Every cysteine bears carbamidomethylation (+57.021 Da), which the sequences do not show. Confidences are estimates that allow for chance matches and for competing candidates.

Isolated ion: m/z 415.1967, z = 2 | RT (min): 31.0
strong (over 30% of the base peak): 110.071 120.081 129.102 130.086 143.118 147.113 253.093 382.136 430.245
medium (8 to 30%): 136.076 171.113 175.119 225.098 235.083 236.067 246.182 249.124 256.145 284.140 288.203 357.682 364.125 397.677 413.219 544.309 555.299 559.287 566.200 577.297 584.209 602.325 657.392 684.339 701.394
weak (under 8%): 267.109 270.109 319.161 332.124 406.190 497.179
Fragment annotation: 147.113: y(1) +K | 246.182: y(2) +V | 225.098: b(2) +SH | 584.209: b(5) +PM(+15.99)D | 129.102: y(1)-H2O | 130.086: y(1)-NH3 | 566.200: b(5)-H2O | 406.190: parent-H2O++ | 497.179: int. HPM(+15.99)D | 110.071: Imm-H
Candidate peptides:
#1 SHPM(+15.99)DVK, probability 95%
Molecular formula: C34H56N10O12S | Calculated mass: 828.3800 Da | Mass error: -1.4 ppm | Intensity explained: 33% | Backbone bonds with an ion: 3 of 6 | Neutral mass: 828.379 Da | Residues whose order the peaks leave open: S1-H2, P3-D5

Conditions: Digest: trypsin. Tandem mass spectra were obtained on Orbitrap Exploris 480 by means of HCD fragmentation.